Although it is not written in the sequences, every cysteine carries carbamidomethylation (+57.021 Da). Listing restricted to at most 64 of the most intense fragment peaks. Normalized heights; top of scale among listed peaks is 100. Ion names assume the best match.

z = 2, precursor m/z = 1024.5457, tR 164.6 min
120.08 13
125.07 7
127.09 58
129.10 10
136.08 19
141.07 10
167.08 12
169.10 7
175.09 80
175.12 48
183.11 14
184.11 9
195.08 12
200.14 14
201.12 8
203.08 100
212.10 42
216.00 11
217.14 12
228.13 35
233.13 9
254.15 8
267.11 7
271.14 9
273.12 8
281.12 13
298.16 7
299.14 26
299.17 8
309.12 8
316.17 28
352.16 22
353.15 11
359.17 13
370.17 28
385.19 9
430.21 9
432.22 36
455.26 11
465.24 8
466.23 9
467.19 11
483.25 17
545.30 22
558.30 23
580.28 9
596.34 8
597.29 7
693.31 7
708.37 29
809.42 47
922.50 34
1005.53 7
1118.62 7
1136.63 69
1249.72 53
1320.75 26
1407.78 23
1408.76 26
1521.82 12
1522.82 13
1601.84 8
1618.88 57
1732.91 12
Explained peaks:
y1 +R: 175.12
y4 +GAE: 432.22
y5 +L: 545.30
y6 +Y: 708.37
y7 +T: 809.42
y8 +L: 922.50
y10 +LT: 1136.63
y11 +L: 1249.72
y12 +A: 1320.75
y13 +S: 1407.78
y14 +N: 1521.82
y15 +P: 1618.88
y16 +N: 1732.91
b2 +AM: 203.08
b3 +L: 316.17
b4 +N: 430.21
y9-H2O: 1005.53
y10-H2O: 1118.62
y15-NH3: 1601.84
b3-H2O: 298.16
a2: 175.09
int(NP-CO): 184.11
int(LN-CO): 200.14
int(NP): 212.10
int(LN): 228.13
int(NSA): 273.12
int(PNS-H2O): 281.12
int(PNS): 299.14
int(PNSA): 370.17
int(PNSAL): 483.25
int(PNSALL): 596.34
imm. Y: 136.08
y14 isotope: 1522.82
Peptide: AMLNPNSALLTLTYLGAER (99%)
Modified residues: none; Molecular formula: C90H150N24O28S; Mass error: -0.2 ppm; Cleavages seen: 14 of 18; Protein match: Enoyl-[acyl-carrier-protein] reductase [NADH] (fabI, B4EWL3); Position in protein: 133-151; Organism: Proteus mirabilis; Residues the ladder does not order: A1-M2, L10-T11, G16-E18

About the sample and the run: Organisms in this study: Candida albicans and Proteus mirabilis HI4320. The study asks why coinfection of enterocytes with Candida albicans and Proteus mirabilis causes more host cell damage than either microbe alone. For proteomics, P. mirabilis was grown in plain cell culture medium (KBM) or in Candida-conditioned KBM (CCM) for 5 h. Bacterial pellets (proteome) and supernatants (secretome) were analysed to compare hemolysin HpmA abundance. Sample conditions: strain: HI4320; medium: KBM cell culture medium; treatment: none (unconditioned medium); time: 5 h. Enzymatic digestion was performed using trypsin. The mass spectrometer was Q Exactive HF.